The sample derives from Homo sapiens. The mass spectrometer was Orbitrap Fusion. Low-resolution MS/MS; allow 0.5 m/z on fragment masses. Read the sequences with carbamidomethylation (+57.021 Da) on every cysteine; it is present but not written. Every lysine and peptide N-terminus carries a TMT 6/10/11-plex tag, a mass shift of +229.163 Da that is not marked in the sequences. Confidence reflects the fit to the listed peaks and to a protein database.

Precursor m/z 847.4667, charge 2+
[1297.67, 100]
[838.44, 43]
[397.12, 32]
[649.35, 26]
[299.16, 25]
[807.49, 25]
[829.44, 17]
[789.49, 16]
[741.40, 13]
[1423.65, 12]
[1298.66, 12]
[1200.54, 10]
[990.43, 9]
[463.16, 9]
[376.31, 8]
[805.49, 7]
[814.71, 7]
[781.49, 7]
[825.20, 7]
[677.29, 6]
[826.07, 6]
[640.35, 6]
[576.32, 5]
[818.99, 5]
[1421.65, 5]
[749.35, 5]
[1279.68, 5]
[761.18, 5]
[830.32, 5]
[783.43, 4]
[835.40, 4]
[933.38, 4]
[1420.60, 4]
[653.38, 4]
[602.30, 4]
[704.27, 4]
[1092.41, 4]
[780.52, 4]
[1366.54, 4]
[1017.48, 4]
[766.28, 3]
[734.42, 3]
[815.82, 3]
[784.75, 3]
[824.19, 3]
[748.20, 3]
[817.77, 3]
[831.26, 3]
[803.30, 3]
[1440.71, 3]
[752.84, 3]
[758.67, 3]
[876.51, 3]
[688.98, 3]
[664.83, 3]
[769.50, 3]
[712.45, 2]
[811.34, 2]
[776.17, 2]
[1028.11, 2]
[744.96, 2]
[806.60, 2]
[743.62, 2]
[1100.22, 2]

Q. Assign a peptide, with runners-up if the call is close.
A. S[Phospho]PPLGGAQTISK
Reliability: 99%

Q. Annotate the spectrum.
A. y(1) = 376.31, b(1) = 397.12, y(2) = 463.16, y(3) = 576.32, y(11)^2 = 649.35, y(4) = 677.29, b(4) = 704.27, b(5) = 761.18, y(5) = 805.49, y(5)+i = 806.60, p-18^2 = 838.44, y(6) = 876.51, y(7) = 933.38, y(8) = 990.43, b(8) = 1017.48, y(10) = 1200.54, y(11)-18 = 1279.68, y(11) = 1297.67, y(11)+i = 1298.66

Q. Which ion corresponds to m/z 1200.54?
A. That peak, m/z 1200.54, is y(10): the last 10 residues (PLGGAQTISK), charge 1+.

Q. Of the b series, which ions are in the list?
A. b1, b4, b5 and b8.